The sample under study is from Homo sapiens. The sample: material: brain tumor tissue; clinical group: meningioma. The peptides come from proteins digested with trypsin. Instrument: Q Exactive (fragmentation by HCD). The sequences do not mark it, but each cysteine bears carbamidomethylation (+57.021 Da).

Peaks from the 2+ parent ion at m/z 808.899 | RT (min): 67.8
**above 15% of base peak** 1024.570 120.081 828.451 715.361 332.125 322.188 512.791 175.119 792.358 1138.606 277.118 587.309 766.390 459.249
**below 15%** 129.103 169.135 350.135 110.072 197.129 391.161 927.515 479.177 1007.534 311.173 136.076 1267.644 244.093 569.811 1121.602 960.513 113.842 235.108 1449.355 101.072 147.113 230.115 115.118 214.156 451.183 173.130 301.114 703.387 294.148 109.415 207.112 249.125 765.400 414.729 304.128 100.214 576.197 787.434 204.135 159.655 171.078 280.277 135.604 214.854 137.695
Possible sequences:
* DSFENPVLQQHFR	near certain, 99%
Modified residues: none | Formula: C72H105N21O22 | Intensity explained: 81% | Backbone bonds with an ion: 10 of 12 | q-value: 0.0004 | Measured neutral mass: 1615.783 Da
Marked peaks:
ion	m/z
y1	175.119
y2	322.188
y3	459.249
y4	587.309
y5	715.361
y6	828.451
y6++	414.729
y7	927.515
y8	1024.570
y8++	512.791
y9	1138.606
y9++	569.811
y10	1267.644
b3	350.135
b4	479.177
y8-NH3	1007.534
y9-NH3	1121.602
b3-H2O	332.125
b5-NH3	576.197
a4	451.183
internal PV-CO	169.135
internal PV	197.129
internal SF-CO	207.112
internal SF	235.108
internal EN	244.093
internal FE-CO	249.125
internal FE	277.118
internal NPV	311.173
internal FEN	391.161
internal PVLQQH	703.387
immonium Q	101.072
immonium H	110.072
immonium F	120.081